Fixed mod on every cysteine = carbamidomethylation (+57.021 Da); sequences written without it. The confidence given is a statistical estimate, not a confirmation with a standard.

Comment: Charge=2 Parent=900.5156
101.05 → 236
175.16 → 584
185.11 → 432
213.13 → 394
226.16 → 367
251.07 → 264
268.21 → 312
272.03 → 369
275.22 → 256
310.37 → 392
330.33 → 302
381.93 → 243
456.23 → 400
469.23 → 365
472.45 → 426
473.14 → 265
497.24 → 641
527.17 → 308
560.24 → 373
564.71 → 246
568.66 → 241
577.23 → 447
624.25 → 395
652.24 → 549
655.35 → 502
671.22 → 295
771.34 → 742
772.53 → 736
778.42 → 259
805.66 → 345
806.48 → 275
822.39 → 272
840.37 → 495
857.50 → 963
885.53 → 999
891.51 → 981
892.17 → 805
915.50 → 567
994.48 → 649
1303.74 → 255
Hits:
1. LVQRPVIHPLSSPSNR	0.99
Modified residues: none | Monoisotopic mass: 1799.0166 Da | Precursor error: +0.0 ppm | Intensity explained: 44% | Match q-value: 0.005 | Observed mass: 1799.017 Da
Fragment annotation:
175.16,y1
473.14,y4
560.24,y5
857.50,y8
994.48,y9
1303.74,y12
652.24,y12++
213.13,b2
497.24,b4
806.48,b7
472.45,b8++
456.23,y4-NH3
185.11,a2
778.42,a7
577.23,b5-NH3 or b10++
891.51,prec-H2O++

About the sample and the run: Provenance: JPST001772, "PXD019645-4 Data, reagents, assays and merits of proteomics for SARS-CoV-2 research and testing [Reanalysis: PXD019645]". Spectral libraries for DIA and PRM assays of viral proteins were also generated. Cleaved with trypsin. Note that the instrument was Orbitrap Fusion Lumos. Fragment m/z values are accurate only to about 0.5.